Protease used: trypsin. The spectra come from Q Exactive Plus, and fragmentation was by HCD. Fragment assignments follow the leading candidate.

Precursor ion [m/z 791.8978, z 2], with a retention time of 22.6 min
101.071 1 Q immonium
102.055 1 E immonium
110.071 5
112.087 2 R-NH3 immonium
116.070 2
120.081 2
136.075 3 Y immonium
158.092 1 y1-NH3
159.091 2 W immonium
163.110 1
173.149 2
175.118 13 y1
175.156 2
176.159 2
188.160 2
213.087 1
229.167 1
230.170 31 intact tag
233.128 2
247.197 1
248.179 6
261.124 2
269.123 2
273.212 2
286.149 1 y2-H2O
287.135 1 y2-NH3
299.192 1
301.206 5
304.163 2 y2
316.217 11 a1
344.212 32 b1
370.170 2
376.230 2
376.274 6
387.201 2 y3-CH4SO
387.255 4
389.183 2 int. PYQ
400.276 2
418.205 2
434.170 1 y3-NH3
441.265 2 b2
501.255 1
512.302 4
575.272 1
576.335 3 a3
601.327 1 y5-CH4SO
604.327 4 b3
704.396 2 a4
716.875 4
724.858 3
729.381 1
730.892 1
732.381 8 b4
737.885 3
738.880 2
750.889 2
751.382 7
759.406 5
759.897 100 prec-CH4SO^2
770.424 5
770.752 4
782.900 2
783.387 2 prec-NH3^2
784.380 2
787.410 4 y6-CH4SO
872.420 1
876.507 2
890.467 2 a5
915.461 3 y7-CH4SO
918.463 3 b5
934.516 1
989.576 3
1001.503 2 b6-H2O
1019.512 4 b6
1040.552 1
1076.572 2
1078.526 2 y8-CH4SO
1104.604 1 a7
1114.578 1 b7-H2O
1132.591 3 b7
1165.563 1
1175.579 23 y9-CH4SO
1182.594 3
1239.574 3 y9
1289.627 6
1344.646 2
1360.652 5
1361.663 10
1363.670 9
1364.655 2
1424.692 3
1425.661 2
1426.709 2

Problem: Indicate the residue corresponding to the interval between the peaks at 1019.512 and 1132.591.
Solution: The peaks are 113.079 apart, matching leucine or isoleucine (L/I) with residue mass 113.084.

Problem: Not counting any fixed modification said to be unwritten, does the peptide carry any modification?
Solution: Yes, report a TMT 6/10/11-plex tag on the N-terminus and oxidation on M8.

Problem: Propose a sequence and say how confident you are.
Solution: [TMT6plex]-NPYQWTLM[Oxidation]ER
Confidence in the match: 99%

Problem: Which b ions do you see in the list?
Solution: b1, b2, b3, b4, b5, b6 and b7.